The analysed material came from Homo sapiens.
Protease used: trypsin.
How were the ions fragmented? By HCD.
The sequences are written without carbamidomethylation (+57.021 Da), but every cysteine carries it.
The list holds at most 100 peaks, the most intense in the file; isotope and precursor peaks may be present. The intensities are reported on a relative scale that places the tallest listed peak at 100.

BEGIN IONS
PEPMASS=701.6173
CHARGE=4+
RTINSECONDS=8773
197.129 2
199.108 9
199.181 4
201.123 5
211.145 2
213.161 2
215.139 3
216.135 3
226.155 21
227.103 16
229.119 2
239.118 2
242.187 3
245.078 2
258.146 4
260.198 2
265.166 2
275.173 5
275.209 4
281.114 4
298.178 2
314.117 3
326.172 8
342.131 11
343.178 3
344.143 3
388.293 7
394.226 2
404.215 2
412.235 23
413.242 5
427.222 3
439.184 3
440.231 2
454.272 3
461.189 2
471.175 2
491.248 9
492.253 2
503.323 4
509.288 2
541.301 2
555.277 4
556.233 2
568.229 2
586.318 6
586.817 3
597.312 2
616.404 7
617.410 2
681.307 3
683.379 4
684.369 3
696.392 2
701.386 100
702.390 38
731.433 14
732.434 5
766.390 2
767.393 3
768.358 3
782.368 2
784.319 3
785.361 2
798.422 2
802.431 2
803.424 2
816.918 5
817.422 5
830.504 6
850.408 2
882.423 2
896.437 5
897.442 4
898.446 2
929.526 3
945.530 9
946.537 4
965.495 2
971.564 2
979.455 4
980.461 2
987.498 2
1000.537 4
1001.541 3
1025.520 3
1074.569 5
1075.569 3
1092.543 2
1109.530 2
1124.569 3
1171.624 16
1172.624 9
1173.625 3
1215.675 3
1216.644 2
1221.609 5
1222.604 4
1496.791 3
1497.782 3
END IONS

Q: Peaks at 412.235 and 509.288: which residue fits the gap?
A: With a residue mass of 97.053, proline (P) matches the gap of 97.053.

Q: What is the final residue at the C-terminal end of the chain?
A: Lysine (K)

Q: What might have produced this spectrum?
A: PKWPPEDEISKPEVPEDVDLDLKK (confident, 99%)

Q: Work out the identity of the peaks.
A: {"275.209": "y(2) +KK", "388.293": "y(3) +L", "503.323": "y(4) +D", "616.404": "y(5) +L", "731.433": "y(6) +D", "830.504": "y(7) +V", "945.530": "y(8) +D", "1074.569": "y(9) +E", "1171.624": "y(10) +P", "586.318": "y(10)^2", "1496.791": "y(13) +PEV", "226.155": "b(2) +PK", "412.235": "b(3) +W", "509.288": "b(4) +P", "850.408": "b(7) +PED", "979.455": "b(8) +E", "1092.543": "b(9) +I", "767.393": "b(13)^2", "816.918": "b(14)^2 +V", "394.226": "b(3)-H2O", "326.172": "internal-PEV", "342.131": "internal-PED", "439.184": "internal-PPED", "471.175": "internal-PEDE", "568.229": "internal-PPEDE", "681.307": "internal-PPEDEI", "413.242": "b(3)+i", "586.817": "y(10)^2+i", "617.410": "y(5)+i", "732.434": "y(6)+i", "817.422": "b(14)^2+i", "946.537": "y(8)+i", "980.461": "b(8)+i", "1075.569": "y(9)+i", "1172.624": "y(10)+i", "1173.625": "y(10)+2i", "1497.782": "y(13)+i"}